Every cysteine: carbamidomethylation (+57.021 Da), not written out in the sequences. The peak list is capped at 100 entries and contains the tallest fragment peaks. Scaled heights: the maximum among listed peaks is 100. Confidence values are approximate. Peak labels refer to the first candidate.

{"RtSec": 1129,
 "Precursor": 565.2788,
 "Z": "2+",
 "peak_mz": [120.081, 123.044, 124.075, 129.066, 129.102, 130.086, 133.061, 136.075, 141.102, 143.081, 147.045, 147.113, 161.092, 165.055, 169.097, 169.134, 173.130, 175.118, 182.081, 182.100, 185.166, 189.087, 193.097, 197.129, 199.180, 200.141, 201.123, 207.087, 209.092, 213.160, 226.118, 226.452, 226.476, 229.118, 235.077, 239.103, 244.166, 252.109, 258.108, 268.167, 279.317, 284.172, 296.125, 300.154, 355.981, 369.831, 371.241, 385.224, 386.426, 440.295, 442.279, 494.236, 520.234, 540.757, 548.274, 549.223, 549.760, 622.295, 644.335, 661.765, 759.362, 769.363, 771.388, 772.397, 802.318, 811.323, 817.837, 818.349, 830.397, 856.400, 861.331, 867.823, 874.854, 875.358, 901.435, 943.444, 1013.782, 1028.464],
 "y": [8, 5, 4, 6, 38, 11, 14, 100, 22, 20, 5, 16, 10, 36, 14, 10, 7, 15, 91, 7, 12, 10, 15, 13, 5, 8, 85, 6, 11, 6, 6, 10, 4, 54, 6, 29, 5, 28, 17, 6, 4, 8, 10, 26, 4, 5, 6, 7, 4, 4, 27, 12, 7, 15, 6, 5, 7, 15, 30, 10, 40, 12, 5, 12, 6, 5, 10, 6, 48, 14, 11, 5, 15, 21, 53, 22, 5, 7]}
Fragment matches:
ion	m/z
y1	175.118
y3	371.241
y4	442.279
y6	644.335
y7	759.362
y8	830.397
y9	901.435
b2	229.118
b3	300.154
a2	201.123
internal-AAD	258.108
internal-APV	268.167
Sequences that fit: {"DLAADSDAPVR": "near certain, 99%"}
Elemental formula: C46H76N14O19
Theoretical neutral mass: 1128.5411 Da
Precursor mass error: +1.7 ppm
Intensity explained: 32%
Bonds covered: 7 of 10
Neutral mass: 1128.543 Da
Order not shown by the fragments: D1-L2, S6-D7, P9-V10

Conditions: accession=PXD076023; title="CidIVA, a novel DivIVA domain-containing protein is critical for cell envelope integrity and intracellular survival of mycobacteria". FLAG immunoprecipitation from cell lysates; reduction with TCEP, alkylation with iodoacetamide, trypsin digestion 16 h at 37 °C, C18 cleanup; LC-MS/MS on Orbitrap, Proteome Discoverer results. Recorded for this sample: organism: Mycobacterium smegmatis; material: cell lysate immunoprecipitate; treatment: anti-FLAG pull-down; time: 12 h growth. Enzyme used for proteolysis: trypsin. Peptides were fragmented with HCD and the spectra were recorded on orbitrap.